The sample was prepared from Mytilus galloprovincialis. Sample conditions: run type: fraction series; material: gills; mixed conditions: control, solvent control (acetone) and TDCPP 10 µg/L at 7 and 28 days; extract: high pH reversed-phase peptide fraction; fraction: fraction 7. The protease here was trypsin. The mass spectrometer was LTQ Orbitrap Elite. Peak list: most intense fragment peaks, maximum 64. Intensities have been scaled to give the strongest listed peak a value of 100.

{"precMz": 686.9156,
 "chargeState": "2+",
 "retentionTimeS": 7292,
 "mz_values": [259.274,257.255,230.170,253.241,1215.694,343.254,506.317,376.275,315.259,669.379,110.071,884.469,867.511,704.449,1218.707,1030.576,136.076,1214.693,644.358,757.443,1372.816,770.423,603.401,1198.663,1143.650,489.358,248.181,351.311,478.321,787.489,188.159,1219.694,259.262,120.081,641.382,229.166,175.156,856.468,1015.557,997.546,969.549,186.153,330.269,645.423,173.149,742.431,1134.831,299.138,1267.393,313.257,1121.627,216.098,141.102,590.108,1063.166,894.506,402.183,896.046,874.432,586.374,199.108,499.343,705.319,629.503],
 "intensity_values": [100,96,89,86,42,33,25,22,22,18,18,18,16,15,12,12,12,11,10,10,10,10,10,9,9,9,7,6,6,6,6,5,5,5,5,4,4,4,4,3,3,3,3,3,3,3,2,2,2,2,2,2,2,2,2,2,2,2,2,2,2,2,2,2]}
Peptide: (tmt)-LYYTNLK(tmt), high
Mods: a TMT 6/10/11-plex tag on the N-terminus and a TMT 6/10/11-plex tag on K7; Formula: C60[13C]8H107N11[15N]2O16; Monoisotopic mass: 1371.8168 Da; Mass error: -0.1 ppm; Share of listed intensity explained: 41%; Backbone bonds with an ion: 6 of 6; Organism: Mytilus galloprovincialis; Residues whose order the peaks leave open: none
Marked peaks:
376.275: y1
489.358: y2
603.401: y3
704.449: y4
867.511: y5
1030.576: y6
343.254: b1
506.317: b2
669.379: b3
770.423: b4
884.469: b5
997.546: b6
586.374: y3-NH3
315.259: a1
478.321: a2
641.382: a3
742.431: a4
856.468: a5
1372.816: parent
136.076: immonium Y
230.170: whole tag